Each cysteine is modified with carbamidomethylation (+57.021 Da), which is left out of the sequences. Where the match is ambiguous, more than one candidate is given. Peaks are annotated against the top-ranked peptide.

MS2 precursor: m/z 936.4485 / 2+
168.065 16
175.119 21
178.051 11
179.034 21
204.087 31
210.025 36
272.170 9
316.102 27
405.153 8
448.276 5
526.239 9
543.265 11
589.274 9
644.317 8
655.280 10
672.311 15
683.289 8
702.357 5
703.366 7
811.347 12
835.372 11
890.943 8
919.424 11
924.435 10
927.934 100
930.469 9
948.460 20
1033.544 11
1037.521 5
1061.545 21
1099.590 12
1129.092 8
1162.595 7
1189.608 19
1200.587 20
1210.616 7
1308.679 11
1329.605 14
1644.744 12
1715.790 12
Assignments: 175.119 y1 +R, 683.289 y5, 811.347 y6 +Q, 924.435 y7 +L, 1037.521 y8 +L, 1200.587 y9 +Y, 1329.605 y10 +E, 1644.744 y12 +WE, 1715.790 y13 +A, 543.265 b4, 672.311 b5 +E, 835.372 b6 +Y, 948.460 b7 +L, 1061.545 b8 +L, 1189.608 b9 +Q, 405.153 y3-NH3, 526.239 b4-NH3, 655.280 b5-NH3, 644.317 a5, 1033.544 a8, 927.934 precursor-NH3++
Best match: RAWEEYLLQFNSCR (99%)
Mods: only the fixed ones
Precursor error: +2.1 ppm
Intensity explained: 59%
Cleavages seen: 9 of 13
Taxon: Salmo salar
Precursor neutral mass: 1870.882 Da
Stretches of unproven order: W3-E4, F10-C13

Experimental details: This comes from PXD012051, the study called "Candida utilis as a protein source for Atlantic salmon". Sampled organism(s): Salmo salar. Sample conditions: material: blood plasma. The peptides come from proteins digested with trypsin. Instrument = Q Exactive.